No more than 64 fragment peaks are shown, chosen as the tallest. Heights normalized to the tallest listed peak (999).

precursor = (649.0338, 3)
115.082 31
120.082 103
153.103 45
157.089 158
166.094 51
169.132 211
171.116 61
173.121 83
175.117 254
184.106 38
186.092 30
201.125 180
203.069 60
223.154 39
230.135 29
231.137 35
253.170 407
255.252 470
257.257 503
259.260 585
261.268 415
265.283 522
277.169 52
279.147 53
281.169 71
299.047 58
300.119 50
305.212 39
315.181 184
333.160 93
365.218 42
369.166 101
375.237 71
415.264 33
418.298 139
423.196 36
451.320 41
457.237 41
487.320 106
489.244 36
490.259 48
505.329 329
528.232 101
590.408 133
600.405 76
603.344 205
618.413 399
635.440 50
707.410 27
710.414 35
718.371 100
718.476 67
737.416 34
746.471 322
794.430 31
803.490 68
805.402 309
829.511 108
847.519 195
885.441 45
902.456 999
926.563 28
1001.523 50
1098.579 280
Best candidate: (+304.21)-LSLQTPVPSDIDISR
Reliability: 99%
Calculated monoisotopic mass: 1944.0852 Da
Matched intensity: 46%
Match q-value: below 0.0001
Observed mass: 1944.080 Da
Order not fixed by the main ion series: I13-S14
Annotation: y8 (902.456) | b3 (618.413) | b2 (505.329) | b4 (746.471) | y7 (805.402) | y10 (1098.579) | y1 (175.117) | y5 (603.344) | b5 (847.519) | SL internal (201.125) | b1 (418.298) | b5-H2O (829.511) | b2-H2O (487.320) | PSDID internal (528.232) | y6 (718.371) | b3-H2O (600.405) | y3 (375.237) | a4 (718.476) | PSD internal (300.119) | y9 (1001.523) | y4 (490.259) | tag ion (305.212) | b6-H2O (926.563)

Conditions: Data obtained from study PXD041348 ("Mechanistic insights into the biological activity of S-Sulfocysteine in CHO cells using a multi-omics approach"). The sample under study is from Cricetulus griseus. Protease used: trypsin. For these measurements the instrument was timsTOF Pro.